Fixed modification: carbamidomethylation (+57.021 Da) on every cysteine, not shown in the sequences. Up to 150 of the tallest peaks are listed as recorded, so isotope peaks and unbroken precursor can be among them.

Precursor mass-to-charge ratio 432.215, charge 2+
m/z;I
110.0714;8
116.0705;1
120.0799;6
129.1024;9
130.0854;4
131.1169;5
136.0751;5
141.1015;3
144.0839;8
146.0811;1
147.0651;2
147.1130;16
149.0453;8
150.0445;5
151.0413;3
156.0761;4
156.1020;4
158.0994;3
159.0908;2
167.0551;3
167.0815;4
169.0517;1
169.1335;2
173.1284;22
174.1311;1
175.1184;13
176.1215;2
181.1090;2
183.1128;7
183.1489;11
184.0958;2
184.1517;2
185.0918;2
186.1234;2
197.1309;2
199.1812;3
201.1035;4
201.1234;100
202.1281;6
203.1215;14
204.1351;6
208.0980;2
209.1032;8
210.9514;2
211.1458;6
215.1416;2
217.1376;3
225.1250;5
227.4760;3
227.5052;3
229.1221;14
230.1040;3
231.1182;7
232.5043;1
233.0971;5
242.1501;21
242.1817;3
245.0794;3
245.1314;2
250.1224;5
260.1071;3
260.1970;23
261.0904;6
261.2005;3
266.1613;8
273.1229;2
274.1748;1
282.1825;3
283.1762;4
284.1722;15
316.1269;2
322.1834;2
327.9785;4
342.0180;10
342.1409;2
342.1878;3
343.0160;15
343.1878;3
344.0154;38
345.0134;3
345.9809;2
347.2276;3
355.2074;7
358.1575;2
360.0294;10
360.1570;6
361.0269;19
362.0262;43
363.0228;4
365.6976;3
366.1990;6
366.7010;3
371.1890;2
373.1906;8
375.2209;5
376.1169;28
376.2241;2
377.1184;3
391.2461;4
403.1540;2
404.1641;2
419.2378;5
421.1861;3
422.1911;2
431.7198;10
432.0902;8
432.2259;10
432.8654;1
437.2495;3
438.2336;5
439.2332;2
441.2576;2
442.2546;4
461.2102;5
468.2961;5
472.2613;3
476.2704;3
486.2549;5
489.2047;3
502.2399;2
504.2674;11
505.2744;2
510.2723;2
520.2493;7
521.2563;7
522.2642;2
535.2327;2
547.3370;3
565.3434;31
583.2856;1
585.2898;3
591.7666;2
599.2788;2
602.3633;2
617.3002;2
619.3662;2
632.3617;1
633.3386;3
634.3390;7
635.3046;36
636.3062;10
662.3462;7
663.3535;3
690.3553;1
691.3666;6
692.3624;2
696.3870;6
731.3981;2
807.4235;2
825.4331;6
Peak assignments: 147.11 -> y1 +K; 260.20 -> y2 +L; 375.22 -> y3 +D; 504.27 -> y4 +E; 635.30 -> y5 +M; 229.12 -> b2 +DL; 360.16 -> b3 +M; 489.20 -> b4 +E; 129.10 -> y1-H2O; 130.09 -> y1-NH3; 486.25 -> y4-H2O; 617.30 -> y5-H2O; 365.70 -> y6-H2O^2; 201.12 -> a2; 461.21 -> a4; 376.12 -> MED internal; 202.13 -> a2 M+1; 261.20 -> y2 M+1; 376.22 -> y3 M+1; 377.12 -> MED internal M+1; 505.27 -> y4 M+1; 636.31 -> y5 M+1
Best hit: DLMEDLK
Confidence in the match: 99%
Chemical formula: C36H62N8O14S
Residues whose order the peaks leave open: D1-L2
Probably mixed in: LQMVEMPLAHK, charge 3, m/z 432.90; its peaks: 242.15 -> b2; 284.17 -> y2; 355.21 -> y3; 373.19 -> b3; 468.30 -> y4; 472.26 -> b4; 565.34 -> y5; 696.39 -> y6; 825.43 -> y7

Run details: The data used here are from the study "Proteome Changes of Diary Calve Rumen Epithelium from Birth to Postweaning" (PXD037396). The sample is from Bos taurus. The sample: strain: Holstein; material: rumen epithelium. The proteins had been digested by trypsin. The instrument was Q Exactive HF, and the fragmentation method was HCD.